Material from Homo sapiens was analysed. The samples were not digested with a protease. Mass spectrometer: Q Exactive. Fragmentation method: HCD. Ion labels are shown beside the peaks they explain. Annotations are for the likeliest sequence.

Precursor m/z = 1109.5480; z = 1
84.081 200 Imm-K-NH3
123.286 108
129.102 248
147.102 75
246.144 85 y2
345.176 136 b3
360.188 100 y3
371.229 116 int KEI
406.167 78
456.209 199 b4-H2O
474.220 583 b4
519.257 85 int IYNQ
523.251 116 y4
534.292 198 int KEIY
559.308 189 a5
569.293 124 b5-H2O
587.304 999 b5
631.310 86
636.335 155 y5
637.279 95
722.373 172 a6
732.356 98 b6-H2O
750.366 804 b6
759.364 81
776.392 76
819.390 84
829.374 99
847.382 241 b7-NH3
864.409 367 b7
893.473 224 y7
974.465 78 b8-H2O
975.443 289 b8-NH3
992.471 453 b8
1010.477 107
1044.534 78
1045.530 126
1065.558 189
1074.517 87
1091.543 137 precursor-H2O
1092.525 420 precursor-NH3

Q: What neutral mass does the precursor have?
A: The m/z less the proton mass (1.00728), all multiplied by 1, is 1108.541 Da.

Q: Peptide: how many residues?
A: Residue count: 9.

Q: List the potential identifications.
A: SEKEIYNQV
Conf.: 0.99
Also possible: none